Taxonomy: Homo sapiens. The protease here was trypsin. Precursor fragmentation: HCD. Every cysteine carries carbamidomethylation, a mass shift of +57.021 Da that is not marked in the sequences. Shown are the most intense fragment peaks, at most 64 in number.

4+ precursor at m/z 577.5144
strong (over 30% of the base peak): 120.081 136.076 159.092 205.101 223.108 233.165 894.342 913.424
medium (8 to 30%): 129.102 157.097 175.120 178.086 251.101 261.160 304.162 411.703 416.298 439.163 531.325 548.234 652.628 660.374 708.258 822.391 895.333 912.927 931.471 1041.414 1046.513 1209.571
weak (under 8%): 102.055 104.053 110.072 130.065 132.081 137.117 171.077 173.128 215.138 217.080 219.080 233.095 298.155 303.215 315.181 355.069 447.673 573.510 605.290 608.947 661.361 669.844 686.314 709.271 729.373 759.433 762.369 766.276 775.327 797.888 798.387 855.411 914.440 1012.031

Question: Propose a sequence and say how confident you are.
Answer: SYTMDDAWKYN(deam)GDVEDIKR, 99%

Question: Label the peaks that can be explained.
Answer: y1 (175.120); y2 (303.215); y3 (416.298); y4 (531.325); y5 (660.374); y6 (759.433); y8 (931.471); y9 (1046.513); y10 (1209.571); y10++ (605.290); y12++ (762.369); y13++ (797.888); y14++ (855.411); y15++ (912.927); y15+++ (608.947); y16+++ (652.628); y17+++ (686.314); b2 (251.101); y8-NH3 (914.440); b2-H2O (233.095); b7-H2O (766.276); a2 (223.108); WK internal (315.181); imm(E) (102.055); imm(M) (104.053); imm(Y) (136.076); imm(W) (159.092); y13++ isotope (798.387); y15++ isotope (913.424)